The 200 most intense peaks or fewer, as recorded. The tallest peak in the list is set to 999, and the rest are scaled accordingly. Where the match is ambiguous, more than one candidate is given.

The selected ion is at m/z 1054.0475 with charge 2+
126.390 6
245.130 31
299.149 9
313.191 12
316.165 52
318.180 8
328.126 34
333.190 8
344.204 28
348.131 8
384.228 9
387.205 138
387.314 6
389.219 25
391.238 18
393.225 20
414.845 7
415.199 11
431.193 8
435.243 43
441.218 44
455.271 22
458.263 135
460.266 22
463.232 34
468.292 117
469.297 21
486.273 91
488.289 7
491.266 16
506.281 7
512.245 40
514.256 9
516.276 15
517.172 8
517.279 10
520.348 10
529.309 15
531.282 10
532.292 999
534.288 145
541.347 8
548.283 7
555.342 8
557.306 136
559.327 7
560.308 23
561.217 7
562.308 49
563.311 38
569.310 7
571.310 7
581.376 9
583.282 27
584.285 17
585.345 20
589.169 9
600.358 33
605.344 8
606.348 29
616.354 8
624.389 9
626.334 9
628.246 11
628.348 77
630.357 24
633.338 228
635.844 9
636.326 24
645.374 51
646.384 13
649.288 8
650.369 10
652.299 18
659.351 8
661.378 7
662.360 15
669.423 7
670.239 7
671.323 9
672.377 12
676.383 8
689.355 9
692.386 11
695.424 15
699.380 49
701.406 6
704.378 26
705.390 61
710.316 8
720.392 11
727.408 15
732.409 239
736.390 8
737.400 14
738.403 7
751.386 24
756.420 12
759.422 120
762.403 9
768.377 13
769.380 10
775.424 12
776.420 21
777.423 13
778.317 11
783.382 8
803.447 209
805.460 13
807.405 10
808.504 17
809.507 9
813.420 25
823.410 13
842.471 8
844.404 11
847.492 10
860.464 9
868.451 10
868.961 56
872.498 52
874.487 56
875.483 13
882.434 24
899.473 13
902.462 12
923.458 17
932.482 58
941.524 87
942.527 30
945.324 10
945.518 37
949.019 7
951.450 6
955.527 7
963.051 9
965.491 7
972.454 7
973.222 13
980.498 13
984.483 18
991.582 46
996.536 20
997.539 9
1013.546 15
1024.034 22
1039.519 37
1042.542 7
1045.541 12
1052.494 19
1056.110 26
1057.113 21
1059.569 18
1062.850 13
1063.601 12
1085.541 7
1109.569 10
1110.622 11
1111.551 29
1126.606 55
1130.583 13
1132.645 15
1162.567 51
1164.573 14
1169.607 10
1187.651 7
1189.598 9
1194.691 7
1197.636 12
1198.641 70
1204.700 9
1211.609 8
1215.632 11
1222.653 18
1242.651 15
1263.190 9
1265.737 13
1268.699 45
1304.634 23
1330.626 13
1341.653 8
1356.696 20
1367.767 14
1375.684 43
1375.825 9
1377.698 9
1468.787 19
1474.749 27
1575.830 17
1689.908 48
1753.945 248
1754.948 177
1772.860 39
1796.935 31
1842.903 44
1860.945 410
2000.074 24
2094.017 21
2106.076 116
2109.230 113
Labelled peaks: -
Assignment: unknown

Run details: The origin of the sample is Mus musculus. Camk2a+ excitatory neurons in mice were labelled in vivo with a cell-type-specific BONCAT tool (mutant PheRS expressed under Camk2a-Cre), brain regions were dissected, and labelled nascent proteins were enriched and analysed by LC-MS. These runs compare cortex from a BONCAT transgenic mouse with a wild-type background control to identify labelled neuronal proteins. Conditions of this sample: extract: BONCAT-labelled protein enrichment (DBCO beads). Proteolysis: trypsin. Measurements were performed with timsTOF Pro as the instrument.